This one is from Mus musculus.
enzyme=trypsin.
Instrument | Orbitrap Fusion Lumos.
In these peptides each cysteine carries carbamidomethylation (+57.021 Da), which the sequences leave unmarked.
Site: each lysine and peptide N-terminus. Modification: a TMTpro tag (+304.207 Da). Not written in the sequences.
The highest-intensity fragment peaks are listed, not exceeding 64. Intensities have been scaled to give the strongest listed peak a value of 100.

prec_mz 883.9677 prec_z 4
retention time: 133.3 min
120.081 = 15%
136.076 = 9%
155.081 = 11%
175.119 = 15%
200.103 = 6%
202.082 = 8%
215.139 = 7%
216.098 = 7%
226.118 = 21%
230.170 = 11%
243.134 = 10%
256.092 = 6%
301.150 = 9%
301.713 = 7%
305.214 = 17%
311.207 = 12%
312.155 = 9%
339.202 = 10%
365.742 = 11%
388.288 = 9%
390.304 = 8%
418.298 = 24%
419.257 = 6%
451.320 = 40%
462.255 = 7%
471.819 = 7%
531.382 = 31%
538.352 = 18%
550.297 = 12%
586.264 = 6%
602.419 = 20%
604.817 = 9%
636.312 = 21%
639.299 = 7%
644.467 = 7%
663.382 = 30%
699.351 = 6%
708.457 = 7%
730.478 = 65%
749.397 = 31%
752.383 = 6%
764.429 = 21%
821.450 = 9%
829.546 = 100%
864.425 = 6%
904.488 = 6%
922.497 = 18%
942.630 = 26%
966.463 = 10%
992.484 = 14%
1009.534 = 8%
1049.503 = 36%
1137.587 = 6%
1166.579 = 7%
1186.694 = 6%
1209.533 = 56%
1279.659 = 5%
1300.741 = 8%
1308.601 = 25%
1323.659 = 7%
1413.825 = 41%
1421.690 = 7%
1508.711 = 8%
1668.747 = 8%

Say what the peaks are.
- 155.081: int PG
- 175.119: y1
- 200.103: int AQ
- 215.139: int LE-CO
- 226.118: int PGA
- 243.134: int LE
- 305.214: cleaved tag
- 339.202: int LPGA
- 390.304: a1
- 418.298: b1
- 531.382: b2
- 586.264: int PGAICS
- 602.419: b3
- 636.312: y6
- 730.478: b4
- 749.397: y7
- 829.546: b5
- 864.425: y8
- 942.630: b6
- 992.484: y10
- 1049.503: y11
- 1186.694: b8
- 1209.533: y12
- 1300.741: b9
- 1308.601: y13
- 1413.825: b10
- 1421.690: y14
- 1508.711: y15
- 1668.747: y16

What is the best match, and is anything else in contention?
IIAQVLEDNLLPGAICSLVCGGADIGTTMAR
Confidence in the match: secure, 99%